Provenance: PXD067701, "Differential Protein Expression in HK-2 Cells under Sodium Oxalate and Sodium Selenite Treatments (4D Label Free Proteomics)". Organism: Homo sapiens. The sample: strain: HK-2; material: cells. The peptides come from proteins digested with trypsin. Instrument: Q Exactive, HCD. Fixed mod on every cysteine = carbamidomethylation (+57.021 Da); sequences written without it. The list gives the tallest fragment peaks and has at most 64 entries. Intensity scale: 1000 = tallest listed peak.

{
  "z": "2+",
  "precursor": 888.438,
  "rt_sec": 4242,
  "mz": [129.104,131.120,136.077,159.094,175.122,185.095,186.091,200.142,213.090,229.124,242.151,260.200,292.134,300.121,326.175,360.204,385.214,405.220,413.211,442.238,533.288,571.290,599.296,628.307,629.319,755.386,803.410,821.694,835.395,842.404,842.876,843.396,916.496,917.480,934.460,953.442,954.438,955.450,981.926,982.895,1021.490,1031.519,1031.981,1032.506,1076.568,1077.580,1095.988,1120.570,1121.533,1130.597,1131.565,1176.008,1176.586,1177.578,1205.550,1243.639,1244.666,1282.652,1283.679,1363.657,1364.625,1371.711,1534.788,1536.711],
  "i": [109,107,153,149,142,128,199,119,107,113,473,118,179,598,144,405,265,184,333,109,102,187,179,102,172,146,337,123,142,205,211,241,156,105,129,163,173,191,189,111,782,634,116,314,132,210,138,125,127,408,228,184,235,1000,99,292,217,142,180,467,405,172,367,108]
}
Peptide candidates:
1) SPDLWGVSVCTVDGQR 99%
PTMs: only the fixed ones
Elemental formula: C75H118N22O26S
Monoisotopic mass: 1774.8308 Da
Intensity explained: 35%
Backbone bonds with an ion: 10 of 15
Organism: Homo sapiens
Observed mass: 1774.861 Da
Peptide ends: one end was not made by the enzyme
Fragment ions:
175.122	y1
360.204	y3
835.395	y7
934.460	y8
1021.490	y9
1120.570	y10
1177.578	y11
1363.657	y12
185.095	b2
300.121	b3
413.211	b4
599.296	b5
755.386	b7
385.214	a4
326.175	internal-PDL
159.094	W immonium